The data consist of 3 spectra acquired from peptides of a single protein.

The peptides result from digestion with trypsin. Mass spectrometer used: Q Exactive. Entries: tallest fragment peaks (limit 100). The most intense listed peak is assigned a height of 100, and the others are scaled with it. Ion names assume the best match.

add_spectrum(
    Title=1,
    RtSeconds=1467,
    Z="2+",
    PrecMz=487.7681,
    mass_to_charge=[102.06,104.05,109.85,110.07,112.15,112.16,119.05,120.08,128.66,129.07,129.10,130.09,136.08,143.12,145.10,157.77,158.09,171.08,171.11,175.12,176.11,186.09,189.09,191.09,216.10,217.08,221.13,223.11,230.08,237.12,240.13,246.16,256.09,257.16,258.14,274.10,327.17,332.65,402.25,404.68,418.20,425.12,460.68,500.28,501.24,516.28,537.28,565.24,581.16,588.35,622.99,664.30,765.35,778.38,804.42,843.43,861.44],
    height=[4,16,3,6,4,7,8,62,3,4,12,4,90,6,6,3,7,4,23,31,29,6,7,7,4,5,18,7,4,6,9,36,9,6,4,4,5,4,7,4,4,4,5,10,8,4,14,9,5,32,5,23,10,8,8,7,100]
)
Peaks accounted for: 102.06 -> imm(E), 143.12 -> a2, 158.09 -> y1-NH3, 171.11 -> b2, 175.12 -> y1, 216.10 -> internal-SGA, 240.13 -> b3-H2O, 256.09 -> internal-GSE-H2O, 257.16 -> y2-NH3, 258.14 -> b3, 274.10 -> internal-GSE, 402.25 -> y4, 588.35 -> y6, 804.42 -> y8, 843.43 -> y9-H2O, 861.44 -> y9
Possible peptides:
1. IGSEVSGAVR (confidence 0.99)

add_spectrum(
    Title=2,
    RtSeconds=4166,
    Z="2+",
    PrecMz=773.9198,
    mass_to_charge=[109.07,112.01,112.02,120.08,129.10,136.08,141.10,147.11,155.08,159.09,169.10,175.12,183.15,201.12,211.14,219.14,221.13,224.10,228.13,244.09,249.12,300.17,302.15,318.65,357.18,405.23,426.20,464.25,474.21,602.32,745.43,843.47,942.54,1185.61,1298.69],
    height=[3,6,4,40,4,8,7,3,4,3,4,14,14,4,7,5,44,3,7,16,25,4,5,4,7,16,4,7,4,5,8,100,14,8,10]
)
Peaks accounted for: 120.08 -> imm(F), 175.12 -> y1, 183.15 -> internal-PL-CO, 211.14 -> internal-PL, 221.13 -> a2, 228.13 -> internal-IN, 244.09 -> internal-NE, 249.12 -> b2, 357.18 -> internal-INE, 405.23 -> y3, 843.47 -> y7, 942.54 -> y8, 1185.61 -> y10
Possible peptides:
1. TFINEVPLLDMVR (confidence 0.99)

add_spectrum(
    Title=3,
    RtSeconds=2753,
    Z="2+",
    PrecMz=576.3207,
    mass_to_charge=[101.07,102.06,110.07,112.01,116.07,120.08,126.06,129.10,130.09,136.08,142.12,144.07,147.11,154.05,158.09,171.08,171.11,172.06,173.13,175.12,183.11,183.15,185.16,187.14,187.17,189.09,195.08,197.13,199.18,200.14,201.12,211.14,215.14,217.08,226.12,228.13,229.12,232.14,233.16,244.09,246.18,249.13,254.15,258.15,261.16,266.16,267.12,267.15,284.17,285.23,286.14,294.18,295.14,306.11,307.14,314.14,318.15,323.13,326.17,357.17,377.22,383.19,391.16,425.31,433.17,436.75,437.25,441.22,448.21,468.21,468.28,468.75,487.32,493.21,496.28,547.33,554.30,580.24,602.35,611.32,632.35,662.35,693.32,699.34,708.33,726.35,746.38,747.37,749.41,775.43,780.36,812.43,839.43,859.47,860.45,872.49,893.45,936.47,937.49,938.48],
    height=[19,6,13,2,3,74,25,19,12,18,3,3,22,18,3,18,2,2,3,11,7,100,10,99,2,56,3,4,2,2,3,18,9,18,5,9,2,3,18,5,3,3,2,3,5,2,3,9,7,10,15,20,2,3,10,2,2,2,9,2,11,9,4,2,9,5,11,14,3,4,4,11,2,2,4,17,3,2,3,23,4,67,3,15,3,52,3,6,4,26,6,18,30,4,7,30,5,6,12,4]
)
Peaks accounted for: 101.07 -> imm(Q), 120.08 -> imm(F), 129.10 -> y1-H2O, 130.09 -> y1-NH3, 147.11 -> y1, 187.14 -> a2, 197.13 -> b2-H2O, 215.14 -> b2, 246.18 -> y2, 357.17 -> internal-DQL, 391.16 -> internal-FDQ, 487.32 -> y4, 602.35 -> y5, 749.41 -> y6, 937.49 -> y8
Possible peptides:
1. TLSTFDQLVK (confidence 0.99)
Likely co-fragmented peptide: SEPIDGLM(ox)FK (2+), giving 217.08 -> b2, 294.18 -> y2, 314.14 -> b3, 441.22 -> y3, 554.30 -> y4, 726.35 -> y6, 839.43 -> y7

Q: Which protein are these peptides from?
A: Uncharacterized protein (TPE_0884, S5ZTA8, Treponema pedis).

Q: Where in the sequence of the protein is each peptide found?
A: TLSTFDQLVK (4-13), IGSEVSGAVR (171-180), TFINEVPLLDMVR (303-315).

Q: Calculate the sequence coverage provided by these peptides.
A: 33 of the 570 residues, or 6%.